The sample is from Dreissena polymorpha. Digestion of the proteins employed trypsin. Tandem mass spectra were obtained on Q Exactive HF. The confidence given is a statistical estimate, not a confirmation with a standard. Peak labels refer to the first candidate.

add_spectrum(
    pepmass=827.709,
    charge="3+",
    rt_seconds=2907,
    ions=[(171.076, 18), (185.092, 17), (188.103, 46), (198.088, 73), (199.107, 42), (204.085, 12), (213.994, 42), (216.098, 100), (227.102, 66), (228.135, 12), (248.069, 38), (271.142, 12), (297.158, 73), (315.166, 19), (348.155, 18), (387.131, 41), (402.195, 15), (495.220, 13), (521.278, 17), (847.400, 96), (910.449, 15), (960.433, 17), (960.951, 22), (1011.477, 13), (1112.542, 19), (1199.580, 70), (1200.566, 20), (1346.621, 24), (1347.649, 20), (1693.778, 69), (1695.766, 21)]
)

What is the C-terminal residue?
It is lysine (K).

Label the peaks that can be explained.
mz,ion
521.278,y4
910.449,y7 +TC[Carbamidomethyl]K
1011.477,y8 +T
1112.542,y9 +T
1199.580,y10 +S
1346.621,y11 +F
1693.778,y14 +PSY
847.400,y14^2
960.433,y16^2 +PE
216.098,b2 +NT
315.166,b3 +V
402.195,b4 +S
198.088,b2-H2O
297.158,b3-H2O
188.103,a2
185.092,int PS
199.107,int PE-CO
227.102,int PE
248.069,int SC[Carbamidomethyl]
348.155,int PSY
387.131,int C[Carbamidomethyl]PE
495.220,int PSYF

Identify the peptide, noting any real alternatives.
NTVSC[Carbamidomethyl]PEPSYFSTTTC[Carbamidomethyl]KC[Carbamidomethyl]TLK
Confidence: 0.99

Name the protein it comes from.
Platelet-derived growth factor (PDGF) family profile domain-containing protein (DPMN_116218, A0A9D4QTC7), residues 218 to 238.

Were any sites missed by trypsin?
Yes, 1: after K17.

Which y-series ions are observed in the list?
y4, y7, y8, y9, y10, y11, y14 and y16.